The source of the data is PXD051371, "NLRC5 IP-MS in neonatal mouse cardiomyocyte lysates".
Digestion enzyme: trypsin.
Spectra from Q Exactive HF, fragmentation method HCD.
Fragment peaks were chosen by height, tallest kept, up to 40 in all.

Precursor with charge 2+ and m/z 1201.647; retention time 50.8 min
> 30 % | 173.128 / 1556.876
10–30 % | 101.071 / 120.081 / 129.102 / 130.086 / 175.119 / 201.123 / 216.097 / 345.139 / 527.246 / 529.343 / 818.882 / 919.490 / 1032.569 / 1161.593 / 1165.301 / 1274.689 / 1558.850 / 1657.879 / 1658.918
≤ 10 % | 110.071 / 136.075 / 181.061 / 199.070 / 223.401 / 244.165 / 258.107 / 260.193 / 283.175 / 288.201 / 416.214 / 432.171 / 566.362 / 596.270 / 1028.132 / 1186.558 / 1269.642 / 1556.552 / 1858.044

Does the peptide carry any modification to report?
The answer is no.

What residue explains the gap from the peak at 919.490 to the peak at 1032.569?
A residue mass of 113.084, that of leucine or isoleucine (L/I), matches the observed gap of 113.079.

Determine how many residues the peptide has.
Residue count: 21.

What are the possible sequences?
TVSQESLTPGKLEINFEQLLR
Est. probability: 99%

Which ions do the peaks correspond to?
175.119 y1 | 288.201 y2 | 529.343 y4 | 919.490 y7 | 1032.569 y8 | 1274.689 y10 | 1556.876 y13 | 1858.044 y16 | 201.123 b2 | 416.214 b4 | 527.246 b5-H2O | 173.128 a2 | 216.097 SQ internal | 258.107 QE internal | 283.175 PGK internal | 345.139 SQE internal | 432.171 SQES internal | 101.071 imm(Q) | 120.081 imm(F)